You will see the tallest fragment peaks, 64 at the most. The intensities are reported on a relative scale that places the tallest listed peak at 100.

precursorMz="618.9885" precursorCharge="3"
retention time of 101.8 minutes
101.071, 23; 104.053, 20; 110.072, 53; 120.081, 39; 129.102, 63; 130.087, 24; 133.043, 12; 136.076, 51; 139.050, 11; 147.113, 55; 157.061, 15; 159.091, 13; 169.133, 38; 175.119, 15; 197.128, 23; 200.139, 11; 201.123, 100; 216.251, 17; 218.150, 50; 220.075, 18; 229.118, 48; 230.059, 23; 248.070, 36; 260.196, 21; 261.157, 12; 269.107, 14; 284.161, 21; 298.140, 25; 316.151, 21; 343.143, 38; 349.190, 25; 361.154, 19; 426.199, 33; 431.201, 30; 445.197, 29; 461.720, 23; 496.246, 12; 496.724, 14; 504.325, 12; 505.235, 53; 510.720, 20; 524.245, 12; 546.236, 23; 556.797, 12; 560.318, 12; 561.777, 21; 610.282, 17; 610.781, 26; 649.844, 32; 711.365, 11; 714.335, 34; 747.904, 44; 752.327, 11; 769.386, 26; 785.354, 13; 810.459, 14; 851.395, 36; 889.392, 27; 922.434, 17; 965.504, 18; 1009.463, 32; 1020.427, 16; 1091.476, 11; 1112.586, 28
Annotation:
- 110.072: imm. H
- 747.904: y15(2+)
- 343.143: b3-18
- 248.070: b2
- 649.844: y13(2+)
- 1112.586: y11
- 101.071: imm. Q
- 230.059: b2-18
- 284.161: int PVS
- 361.154: b3
- 220.075: a2
- 175.119: y1
- 810.459: y7
- 556.797: y11(2+)
- 560.318: y5
- 133.043: a1
Rank 1: C[Carbamidomethyl]SLPVSVGSSAHLSQGLR (90%)
Mods: carbamidomethylation on C1 | Molecular formula: C77H131N25O26S | Precursor mass error: +1.0 ppm | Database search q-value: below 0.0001 | Protein: Actin-binding LIM protein 2 (ABLIM2, Q6H8Q1) | Protein positions: 134-151 | Residues the ladder does not order: C1-S2, P4-V5, S6-V7, G8-A11, H12-L13, S14-L17

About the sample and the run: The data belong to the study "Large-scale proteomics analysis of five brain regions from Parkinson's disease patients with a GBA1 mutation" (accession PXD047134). The sample comes from Homo sapiens. Experimental condition: material: brain tissue; clinical group: idiopathic Parkinson's disease. Proteolysis was carried out with trypsin. Instrument: Q Exactive HF; fragmentation: HCD.